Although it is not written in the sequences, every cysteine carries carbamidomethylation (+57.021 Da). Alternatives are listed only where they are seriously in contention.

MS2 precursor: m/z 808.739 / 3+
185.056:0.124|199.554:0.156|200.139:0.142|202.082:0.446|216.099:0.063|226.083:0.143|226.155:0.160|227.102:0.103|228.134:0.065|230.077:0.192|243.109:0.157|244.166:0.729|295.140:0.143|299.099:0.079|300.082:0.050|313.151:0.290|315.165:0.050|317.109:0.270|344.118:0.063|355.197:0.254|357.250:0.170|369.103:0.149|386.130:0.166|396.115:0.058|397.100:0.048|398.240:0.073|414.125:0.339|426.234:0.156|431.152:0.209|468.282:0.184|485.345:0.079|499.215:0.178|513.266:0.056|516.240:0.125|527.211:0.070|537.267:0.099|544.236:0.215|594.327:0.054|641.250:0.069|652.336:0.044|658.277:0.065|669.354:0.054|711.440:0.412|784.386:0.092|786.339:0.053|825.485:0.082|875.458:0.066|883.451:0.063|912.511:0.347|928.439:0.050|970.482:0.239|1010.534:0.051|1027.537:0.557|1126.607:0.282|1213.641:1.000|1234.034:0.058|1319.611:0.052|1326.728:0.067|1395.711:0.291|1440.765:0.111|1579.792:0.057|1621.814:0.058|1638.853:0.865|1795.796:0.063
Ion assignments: y2 = 244.166, y3 = 357.250, y4 = 485.345, y6 = 711.440, y7 = 825.485, y8 = 912.511, y9 = 1027.537, y10 = 1126.607, y11 = 1213.641, y12 = 1326.728, y13 = 1440.765, b2 = 202.082, b3 = 317.109, b4 = 431.152, b5 = 544.236, b6 = 658.277, b7 = 786.339, y2-H2O = 226.155, y16-NH3 2+ = 875.458, b2-NH3 = 185.056, b3-H2O = 299.099, b3-NH3 = 300.082, b4-NH3 = 414.125, b5-NH3 = 527.211, b6-NH3 = 641.250, a5 = 516.240, int. NI-CO = 200.139, int. TN = 216.099, int. PE = 227.102, int. NI = 228.134, int. ND = 230.077, int. NQ = 243.109, int. PTN-H2O = 295.140, int. PTN = 313.151, int. NLS = 315.165, int. NDN = 344.118, int. PEK = 355.197, int. PTNL = 426.234, int. PEKL = 468.282, int. PTNLS = 513.266
Top candidate: SNDNINQPTNLSVDSNPEKLPK [99%]
Mods: none
Elemental formula: C101H166N30O39
Explained intensity: 72%
Bond coverage: 17 of 21
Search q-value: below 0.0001
From protein: Putative transforming acidic coiled-coil containing protein 1/2 (A0A3Q0KF23)
Residues: 52-73
Protein's organism: Schistosoma mansoni
Measured neutral mass: 2423.195 Da

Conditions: Sample organism: Schistosoma mansoni. Sample details: material: esophageal fragment; time: adult, 45 days after mouse infection. Enzyme used for proteolysis: trypsin.